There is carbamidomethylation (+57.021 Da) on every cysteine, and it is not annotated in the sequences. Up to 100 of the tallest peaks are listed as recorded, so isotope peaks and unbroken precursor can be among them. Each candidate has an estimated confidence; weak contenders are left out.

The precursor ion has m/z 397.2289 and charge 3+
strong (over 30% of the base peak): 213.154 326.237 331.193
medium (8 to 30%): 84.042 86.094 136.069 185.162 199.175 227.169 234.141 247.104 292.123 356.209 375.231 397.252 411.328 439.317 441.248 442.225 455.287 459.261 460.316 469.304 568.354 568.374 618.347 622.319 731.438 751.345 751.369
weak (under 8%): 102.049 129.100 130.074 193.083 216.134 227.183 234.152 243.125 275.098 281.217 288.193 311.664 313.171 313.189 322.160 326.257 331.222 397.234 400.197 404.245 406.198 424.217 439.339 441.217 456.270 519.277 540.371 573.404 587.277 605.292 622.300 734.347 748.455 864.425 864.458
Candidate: IVILEYQPSK (prob. 0.99)
Modifications: none
Explained intensity: 45%
Cleavages seen: 6 of 9
From protein: Splicing factor 3B subunit 3 (SF3B3, Q15393)
Measured neutral mass: 1188.665 Da
Annotated peaks: 86.094 is immonium L/I, 185.162 is a2, 216.134 is y2-H2O, 234.141 is y2, 311.664 is y5 2+, 313.189 is y3-H2O, 331.193 is y3, 397.234 is prec 3+, 406.198 is int(LEY), 424.217 is y7-NH3 2+, 441.248 is y4-H2O, 442.225 is y4-NH3, 455.287 is int(VILE), 459.261 is y4, 568.374 is b5, 605.292 is y5-NH3, 622.319 is y5, 731.438 is b6, 734.347 is y6-NH3, 751.369 is y6, 864.458 is y7

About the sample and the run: The origin of the sample is Homo sapiens. Sample details: strain: induced pluripotent stem cell line 606A1, passage 46; material: cell lysate. Proteolytic enzyme: trypsin. Which instrument? TripleTOF 5600.